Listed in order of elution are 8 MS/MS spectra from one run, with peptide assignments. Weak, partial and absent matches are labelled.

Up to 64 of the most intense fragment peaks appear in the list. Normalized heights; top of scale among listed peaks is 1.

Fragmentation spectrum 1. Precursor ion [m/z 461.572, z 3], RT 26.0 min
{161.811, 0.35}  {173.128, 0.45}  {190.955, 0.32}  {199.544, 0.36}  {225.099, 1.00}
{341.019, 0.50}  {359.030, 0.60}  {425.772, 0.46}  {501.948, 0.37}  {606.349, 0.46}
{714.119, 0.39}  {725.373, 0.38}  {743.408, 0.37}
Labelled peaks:
* 606.349 = y6
* 743.408 = y7 +H
* 225.099 = b2 +SH
Peptide: SHSLSQHTAISSK
Est. probability: 90%
Could also be: none
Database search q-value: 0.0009; Source protein: Nuclear pore complex protein Nup153 (Nup153, E9Q3G8); Taxon: Mus musculus

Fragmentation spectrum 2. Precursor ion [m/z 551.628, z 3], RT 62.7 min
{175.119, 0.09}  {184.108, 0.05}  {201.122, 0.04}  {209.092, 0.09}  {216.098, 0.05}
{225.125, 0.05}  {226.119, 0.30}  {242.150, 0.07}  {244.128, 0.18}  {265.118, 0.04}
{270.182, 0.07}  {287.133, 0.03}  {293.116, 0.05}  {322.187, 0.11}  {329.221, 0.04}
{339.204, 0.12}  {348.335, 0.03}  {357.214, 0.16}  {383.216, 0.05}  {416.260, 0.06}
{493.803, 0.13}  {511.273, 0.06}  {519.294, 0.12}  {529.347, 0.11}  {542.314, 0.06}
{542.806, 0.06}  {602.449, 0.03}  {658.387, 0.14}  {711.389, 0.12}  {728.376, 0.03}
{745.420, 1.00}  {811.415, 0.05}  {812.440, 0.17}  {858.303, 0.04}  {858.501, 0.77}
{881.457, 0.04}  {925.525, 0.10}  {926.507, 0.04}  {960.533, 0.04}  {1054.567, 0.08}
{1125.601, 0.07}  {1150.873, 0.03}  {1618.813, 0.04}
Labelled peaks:
* 175.119 = y1 +R
* 383.216 = y3 +HA
* 511.273 = y4 +Q
* 711.389 = y6 +SL
* 812.440 = y7 +T
* 925.525 = y8 +I
* 1054.567 = y9 +E
* 1125.601 = y10 +A
* 242.150 = b2 +LQ
* 225.125 = b2-17
Peptide: LQASQAEITSLQHAR
Est. probability: 99%
Could also be: none
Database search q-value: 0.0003; Source protein: Golgin subfamily A member 3 (Golga3, P55937); Taxon: Mus musculus

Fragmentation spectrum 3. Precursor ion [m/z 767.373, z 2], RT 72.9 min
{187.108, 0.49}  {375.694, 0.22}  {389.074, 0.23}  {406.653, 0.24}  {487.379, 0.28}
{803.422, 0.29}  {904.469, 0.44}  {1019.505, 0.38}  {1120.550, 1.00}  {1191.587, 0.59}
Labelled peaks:
* 803.422 = y7
* 904.469 = y8 +T
* 1019.505 = y9 +D
* 1120.550 = y10 +T
* 1191.587 = y11 +A
* 187.108 = a2
Peptide: DVQATDTSIEELGR
Est. probability: 90%
Could also be: none
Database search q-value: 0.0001; Source protein: Stomatin-like protein 2, mitochondrial (Stoml2, Q99JB2); Taxon: Mus musculus

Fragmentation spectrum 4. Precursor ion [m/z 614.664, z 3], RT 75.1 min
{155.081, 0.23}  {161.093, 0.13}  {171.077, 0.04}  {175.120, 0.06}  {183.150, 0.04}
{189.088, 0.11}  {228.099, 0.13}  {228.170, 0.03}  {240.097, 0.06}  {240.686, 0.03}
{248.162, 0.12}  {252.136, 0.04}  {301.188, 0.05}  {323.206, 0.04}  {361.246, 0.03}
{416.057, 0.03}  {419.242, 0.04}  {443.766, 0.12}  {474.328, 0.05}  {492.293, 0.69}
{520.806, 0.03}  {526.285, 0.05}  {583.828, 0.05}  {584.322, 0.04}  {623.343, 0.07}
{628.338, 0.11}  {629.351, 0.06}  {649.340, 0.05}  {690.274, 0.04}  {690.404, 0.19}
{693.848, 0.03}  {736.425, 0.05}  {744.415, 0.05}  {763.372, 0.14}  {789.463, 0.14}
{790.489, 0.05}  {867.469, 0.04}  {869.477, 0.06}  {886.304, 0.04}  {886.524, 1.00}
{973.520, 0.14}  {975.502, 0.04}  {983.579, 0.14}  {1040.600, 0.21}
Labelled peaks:
* 175.120 = y1 +R
* 419.242 = y3 +IM
* 649.340 = y5 +TE
* 763.372 = y6 +N
* 973.520 = y8 +PL
* 228.170 = b2 +VK
* 869.477 = b8
* 623.343 = b6-18
Peptide: VKTPSQVEPLNTEIMR
Est. probability: 90%
Could also be: none
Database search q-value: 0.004

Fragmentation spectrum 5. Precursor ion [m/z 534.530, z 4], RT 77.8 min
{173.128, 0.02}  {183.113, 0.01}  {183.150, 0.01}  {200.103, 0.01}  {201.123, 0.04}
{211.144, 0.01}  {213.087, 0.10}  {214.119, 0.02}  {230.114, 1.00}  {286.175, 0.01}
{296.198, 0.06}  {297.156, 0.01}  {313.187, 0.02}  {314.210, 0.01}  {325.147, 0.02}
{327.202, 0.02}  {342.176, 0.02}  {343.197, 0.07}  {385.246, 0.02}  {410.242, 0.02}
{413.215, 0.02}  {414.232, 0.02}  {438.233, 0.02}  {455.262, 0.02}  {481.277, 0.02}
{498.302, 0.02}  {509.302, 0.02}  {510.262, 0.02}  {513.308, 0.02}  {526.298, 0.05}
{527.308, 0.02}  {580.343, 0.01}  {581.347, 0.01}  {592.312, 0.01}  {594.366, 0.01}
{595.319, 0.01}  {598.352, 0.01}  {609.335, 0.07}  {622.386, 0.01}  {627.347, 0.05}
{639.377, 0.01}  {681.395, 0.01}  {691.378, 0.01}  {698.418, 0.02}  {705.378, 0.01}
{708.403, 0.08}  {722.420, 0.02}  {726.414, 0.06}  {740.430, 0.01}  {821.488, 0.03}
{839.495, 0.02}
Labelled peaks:
* 230.114 = b2 +TQ
* 343.197 = b3 +I
* 527.308 = b5 +LA
* 598.352 = b6 +A
* 201.123 = y2-17
* 213.087 = b2-17
* 509.302 = b5-18
* 580.343 = b6-18
Peptide: TQILAASYELHKFYHDAK
Est. probability: 60%
Could also be: something else (prob. 40%)

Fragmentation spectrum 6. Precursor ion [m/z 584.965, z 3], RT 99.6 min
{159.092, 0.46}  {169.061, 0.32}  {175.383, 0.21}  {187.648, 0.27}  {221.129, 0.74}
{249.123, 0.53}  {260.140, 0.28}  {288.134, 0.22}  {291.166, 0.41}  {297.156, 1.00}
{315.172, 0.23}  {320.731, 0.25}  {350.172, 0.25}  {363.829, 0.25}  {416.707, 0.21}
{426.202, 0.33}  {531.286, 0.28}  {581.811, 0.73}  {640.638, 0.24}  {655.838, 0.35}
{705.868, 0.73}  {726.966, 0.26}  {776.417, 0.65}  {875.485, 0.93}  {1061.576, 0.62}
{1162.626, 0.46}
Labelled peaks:
* 291.166 = y3 +SGK
* 260.140 = y5^2+ +DI
* 776.417 = y7 +EK
* 875.485 = y8 +V
* 1061.576 = y9 +W
* 531.286 = y9^2+
* 1162.626 = y10 +T
* 581.811 = y10^2+
* 705.868 = y12^2+ +TF
* 169.061 = b2-18
* 426.202 = b5-18
* 221.129 = int(TF-28)
* 249.123 = int(TF)
* 288.134 = int(TW)
* 350.172 = int(TFT)
* 159.092 = imm W
Peptide: EGGVTFTWVEKDISGK
Est. probability: 90%
Could also be: none
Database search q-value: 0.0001; Source protein: Signal transducer and activator of transcription 3 (Stat3, P42227); Taxon: Mus musculus

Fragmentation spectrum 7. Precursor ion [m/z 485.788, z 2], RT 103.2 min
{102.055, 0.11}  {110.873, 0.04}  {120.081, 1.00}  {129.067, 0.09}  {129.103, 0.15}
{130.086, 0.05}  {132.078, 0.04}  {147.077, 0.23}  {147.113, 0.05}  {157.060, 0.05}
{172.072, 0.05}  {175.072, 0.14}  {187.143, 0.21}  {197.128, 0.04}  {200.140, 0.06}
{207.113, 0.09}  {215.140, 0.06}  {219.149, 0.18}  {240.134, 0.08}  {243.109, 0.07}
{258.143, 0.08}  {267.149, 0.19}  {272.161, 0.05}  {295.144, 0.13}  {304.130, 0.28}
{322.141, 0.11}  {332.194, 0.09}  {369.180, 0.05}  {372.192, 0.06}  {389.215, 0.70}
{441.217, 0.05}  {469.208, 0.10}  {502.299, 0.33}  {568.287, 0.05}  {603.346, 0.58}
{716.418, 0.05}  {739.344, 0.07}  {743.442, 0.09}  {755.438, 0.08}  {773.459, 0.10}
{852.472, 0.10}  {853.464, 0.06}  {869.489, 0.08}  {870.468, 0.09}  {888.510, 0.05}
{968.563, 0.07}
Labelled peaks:
* 147.113 = y1 +K
* 389.215 = y3 +NQ
* 502.299 = y4 +L
* 129.103 = y1-18
* 130.086 = y1-17
* 258.143 = y2-17
* 372.192 = y3-17
Peptide: QILNLNQK
Est. probability: 90%
Could also be: none
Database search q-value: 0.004; Source protein: Nesprin-2 (Syne2, Q6ZWQ0); Taxon: Mus musculus

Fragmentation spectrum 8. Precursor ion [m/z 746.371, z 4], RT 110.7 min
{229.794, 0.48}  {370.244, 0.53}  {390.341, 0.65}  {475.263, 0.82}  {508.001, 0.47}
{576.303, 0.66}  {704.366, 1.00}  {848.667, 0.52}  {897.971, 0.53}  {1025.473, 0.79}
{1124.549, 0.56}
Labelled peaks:
* 475.263 = y5
* 576.303 = y6 +T
* 704.366 = y7 +Q
* 1025.473 = b9
* 1124.549 = b10 +V
Peptide: GLTMLDHEQVSPEDPGAQFLIQTGSVGR
Est. probability: 60%
Could also be: something else (prob. 40%)

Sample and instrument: The sample analysed here came from Mus musculus. Protein digestion was performed with trypsin. MS/MS on Orbitrap Exploris 480, fragmentation by HCD.